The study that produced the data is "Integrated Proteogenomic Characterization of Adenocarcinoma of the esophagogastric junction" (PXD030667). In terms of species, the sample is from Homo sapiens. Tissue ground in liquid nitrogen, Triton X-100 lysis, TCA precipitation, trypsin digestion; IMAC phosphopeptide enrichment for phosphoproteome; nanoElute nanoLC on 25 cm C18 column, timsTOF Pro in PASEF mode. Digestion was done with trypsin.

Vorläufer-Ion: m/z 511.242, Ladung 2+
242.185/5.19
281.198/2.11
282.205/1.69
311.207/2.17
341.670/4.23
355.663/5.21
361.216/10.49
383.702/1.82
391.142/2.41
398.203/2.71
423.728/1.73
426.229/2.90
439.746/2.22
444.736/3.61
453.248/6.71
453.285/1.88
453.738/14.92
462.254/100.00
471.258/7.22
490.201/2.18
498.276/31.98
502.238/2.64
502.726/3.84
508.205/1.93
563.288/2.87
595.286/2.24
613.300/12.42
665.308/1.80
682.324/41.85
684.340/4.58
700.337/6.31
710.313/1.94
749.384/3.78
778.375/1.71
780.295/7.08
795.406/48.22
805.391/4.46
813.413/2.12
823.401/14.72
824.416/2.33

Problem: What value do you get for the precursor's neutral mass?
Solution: Neutral mass: 1020.469 Da; formula: (m/z − 1.00728) × 2.

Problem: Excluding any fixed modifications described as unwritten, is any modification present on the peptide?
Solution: Yes. Modification(s): phosphorylation on S3.

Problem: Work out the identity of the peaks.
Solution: b2 (242.185), b3-H3PO4 (311.207), y3 (361.216), y7-H3PO4²⁺ (398.203), b4-H3PO4 (426.229), p-H3PO4²⁺ (462.254), y4 (498.276), p-H2O²⁺ (502.238), p-NH3²⁺ (502.726), b5-H3PO4 (563.288), y5-H2O (595.286), y5 (613.300), y6-H3PO4 (682.324), b7-H3PO4 (749.384), y6 (780.295), y7-H3PO4 (795.406)

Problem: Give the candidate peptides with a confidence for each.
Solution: KLS[Phospho]DHSVR (0.99)

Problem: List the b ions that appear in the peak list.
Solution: b2.

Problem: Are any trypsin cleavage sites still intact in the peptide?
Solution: Yes, 1; the enzyme did not cut after K1.